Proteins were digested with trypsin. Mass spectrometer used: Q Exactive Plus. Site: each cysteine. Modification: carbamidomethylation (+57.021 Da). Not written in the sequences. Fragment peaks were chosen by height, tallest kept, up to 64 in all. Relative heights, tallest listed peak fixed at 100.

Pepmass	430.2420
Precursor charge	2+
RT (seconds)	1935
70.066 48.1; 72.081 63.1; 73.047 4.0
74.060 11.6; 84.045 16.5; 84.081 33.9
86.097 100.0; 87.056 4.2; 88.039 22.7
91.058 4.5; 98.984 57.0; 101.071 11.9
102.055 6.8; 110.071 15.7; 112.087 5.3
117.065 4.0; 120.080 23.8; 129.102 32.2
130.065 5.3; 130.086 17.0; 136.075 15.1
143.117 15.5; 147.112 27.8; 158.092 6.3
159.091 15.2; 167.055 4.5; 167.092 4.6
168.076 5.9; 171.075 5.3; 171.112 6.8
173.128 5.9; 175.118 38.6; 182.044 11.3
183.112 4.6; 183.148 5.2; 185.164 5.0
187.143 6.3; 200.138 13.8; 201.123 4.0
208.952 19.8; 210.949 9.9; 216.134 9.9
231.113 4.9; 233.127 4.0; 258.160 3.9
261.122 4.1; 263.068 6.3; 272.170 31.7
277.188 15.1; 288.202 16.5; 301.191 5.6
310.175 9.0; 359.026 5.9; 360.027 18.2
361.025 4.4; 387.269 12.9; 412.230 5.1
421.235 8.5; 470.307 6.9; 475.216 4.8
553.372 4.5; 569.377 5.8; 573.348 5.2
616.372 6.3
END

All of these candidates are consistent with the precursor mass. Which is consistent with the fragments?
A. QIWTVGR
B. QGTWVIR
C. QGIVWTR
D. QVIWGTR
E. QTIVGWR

B: QGTWVIR. Matched fragment ions of the b and y series: 1 for A, 4 for B, 1 for C, 1 for D and 1 for E.

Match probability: 0.98
Fragment ions: imm V (72.081); imm T (74.060); imm Q-17 (84.045); imm L/I (86.097); a1 (101.071); imm R-17 (112.087); a2 (158.092); imm W (159.091); b2-18 (168.076); y1 (175.118); y2 (288.202); y3 (387.269); parent-18^2 (421.235); y4 (573.348)